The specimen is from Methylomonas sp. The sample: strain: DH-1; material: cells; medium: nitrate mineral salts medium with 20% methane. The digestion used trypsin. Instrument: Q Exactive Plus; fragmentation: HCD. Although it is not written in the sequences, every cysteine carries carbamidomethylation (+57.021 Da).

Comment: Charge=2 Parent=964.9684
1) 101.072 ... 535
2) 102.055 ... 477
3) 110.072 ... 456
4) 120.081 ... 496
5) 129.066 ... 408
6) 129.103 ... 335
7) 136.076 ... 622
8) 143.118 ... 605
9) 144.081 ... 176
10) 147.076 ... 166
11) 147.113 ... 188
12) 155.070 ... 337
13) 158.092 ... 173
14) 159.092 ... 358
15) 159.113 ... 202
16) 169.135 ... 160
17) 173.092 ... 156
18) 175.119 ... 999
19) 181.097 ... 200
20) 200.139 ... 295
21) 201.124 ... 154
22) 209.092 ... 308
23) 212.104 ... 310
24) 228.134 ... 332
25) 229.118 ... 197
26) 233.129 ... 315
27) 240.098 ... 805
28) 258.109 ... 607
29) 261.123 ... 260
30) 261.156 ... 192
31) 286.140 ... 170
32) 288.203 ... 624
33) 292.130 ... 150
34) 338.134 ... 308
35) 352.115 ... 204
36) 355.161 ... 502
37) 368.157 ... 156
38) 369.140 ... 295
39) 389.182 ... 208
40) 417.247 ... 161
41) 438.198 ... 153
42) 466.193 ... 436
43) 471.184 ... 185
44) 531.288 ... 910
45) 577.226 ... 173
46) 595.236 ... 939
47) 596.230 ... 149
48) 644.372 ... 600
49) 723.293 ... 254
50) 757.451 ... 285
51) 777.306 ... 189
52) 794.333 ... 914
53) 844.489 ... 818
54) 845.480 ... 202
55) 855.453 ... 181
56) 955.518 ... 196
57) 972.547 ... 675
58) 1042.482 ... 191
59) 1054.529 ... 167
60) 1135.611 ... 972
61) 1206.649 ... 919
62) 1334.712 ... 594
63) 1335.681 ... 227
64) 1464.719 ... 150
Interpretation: [Gln->pyro-Glu]-QPEQEQAYQSLINELR (confidence 0.99)
Mods: cyclisation to pyroglutamate on the N-terminus
Elemental formula: C83H129N23O30
Monoisotopic mass: 1927.9276 Da
Mass error: -2.8 ppm
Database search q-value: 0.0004
Precursor neutral mass: 1927.922 Da
Order not fixed by the main ion series: Q1-P2
Ion assignments: y1 (175.119), y2 (288.203), y3 (417.247), y4 (531.288), y5 (644.372), y6 (757.451), y7 (844.489), y8 (972.547), y9 (1135.611), y10 (1206.649), y11 (1334.712), b2 (209.092), b3 (338.134), b4 (466.193), b5 (595.236), b6 (723.293), b7 (794.333), y1-NH3 (158.092), y8-NH3 (955.518), b5-H2O (577.226), b7-NH3 (777.306), a2 (181.097), a4 (438.198), IN-CO internal (200.139), SL internal (201.124), IN internal (228.134), EQ-H2O internal (240.098), EQ internal (258.109), YQ internal (292.130), PEQ internal (355.161), imm(Q) (101.072), imm(E) (102.055), imm(Y) (136.076)